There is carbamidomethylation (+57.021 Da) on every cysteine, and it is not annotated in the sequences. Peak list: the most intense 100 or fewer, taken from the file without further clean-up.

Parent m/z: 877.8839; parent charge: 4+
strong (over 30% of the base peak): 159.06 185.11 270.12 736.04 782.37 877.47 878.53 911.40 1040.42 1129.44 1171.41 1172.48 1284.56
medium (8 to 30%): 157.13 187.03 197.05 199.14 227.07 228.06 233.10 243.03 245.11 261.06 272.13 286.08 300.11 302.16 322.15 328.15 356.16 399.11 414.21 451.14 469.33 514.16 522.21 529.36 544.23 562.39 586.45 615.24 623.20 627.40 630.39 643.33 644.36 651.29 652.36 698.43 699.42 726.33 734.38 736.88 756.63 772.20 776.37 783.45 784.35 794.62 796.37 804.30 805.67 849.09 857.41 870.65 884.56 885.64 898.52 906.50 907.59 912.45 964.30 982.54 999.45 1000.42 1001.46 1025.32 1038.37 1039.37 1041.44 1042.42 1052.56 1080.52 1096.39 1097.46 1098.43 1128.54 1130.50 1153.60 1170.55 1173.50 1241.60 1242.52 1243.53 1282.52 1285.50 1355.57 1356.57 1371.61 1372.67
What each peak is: 185.11 [y1 +R[Label:13C(6)15N(4)]], 322.15 [y2 +H], 451.14 [y3 +E], 522.21 [y4 +A], 651.29 [y5 +E], 782.37 [y6 +M], 911.40 [y7 +E], 1040.42 [y8 +E], 1171.41 [y9 +M], 1284.56 [y10 +L], 1355.57 [y11 +A], 1282.52 [y21^2], 228.06 [b3 +GGL], 414.21 [b4 +W], 159.06 [Imm-W], 783.45 [y6 isotope], 912.45 [y7 isotope], 1041.44 [y8 isotope], 1172.48 [y9 isotope], 1285.50 [y10 isotope], 1356.57 [y11 isotope]
ID: GGLWDDDDAPR[Label:13C(6)15N(4)]PSQFEEDLALMEEMEAEHR[Label:13C(6)15N(4)]
Conf.: 99%
Other candidates: n/a
Modified residues: a heavy SILAC label on R11 and a heavy SILAC label on R30
Formula: C135[13C]12H218N32[15N]8O55S2
Monoisotopic mass: 3507.5098 Da
Precursor mass error: -0.9 ppm
Share of listed intensity explained: 33%
Cleavages seen: 14 of 29
From protein: DNA polymerase delta catalytic subunit (POLD1, P28340)
Observed mass: 3507.506 Da

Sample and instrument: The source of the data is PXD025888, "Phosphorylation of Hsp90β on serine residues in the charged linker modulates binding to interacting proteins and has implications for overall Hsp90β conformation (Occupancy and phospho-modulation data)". Origin (species): Homo sapiens. Which instrument? Orbitrap Fusion. Low-resolution MS/MS; allow 0.5 m/z on fragment masses.